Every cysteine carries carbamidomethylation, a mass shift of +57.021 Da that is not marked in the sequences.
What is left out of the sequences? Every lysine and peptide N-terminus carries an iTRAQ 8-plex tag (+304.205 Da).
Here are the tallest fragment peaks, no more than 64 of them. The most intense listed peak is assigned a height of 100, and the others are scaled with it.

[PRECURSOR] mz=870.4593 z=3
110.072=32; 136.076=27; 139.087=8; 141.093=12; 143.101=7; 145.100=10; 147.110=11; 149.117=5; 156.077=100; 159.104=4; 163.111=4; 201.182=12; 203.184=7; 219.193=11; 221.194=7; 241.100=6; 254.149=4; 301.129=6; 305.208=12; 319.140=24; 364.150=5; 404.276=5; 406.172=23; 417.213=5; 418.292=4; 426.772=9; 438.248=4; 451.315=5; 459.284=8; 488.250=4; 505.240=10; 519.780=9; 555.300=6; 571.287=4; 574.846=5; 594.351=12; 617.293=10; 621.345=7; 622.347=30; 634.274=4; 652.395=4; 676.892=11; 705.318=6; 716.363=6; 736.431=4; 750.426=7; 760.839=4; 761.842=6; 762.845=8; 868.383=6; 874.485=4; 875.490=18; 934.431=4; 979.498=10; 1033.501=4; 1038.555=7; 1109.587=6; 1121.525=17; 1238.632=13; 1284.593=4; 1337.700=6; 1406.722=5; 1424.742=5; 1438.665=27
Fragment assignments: 426.772 [b2^2], 451.315 [y1], 574.846 [b6^2], 652.395 [y4], 676.892 [b8^2], 750.426 [b9^2], 979.498 [y7]
Peptide call: KN[Deamidated]AGPAFGFMPDDGSGK, medium, 75%

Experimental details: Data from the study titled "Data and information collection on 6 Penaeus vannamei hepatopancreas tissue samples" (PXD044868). The origin of the sample is Penaeus vannamei. Cleavage enzyme: trypsin. MS used: Q Exactive HF.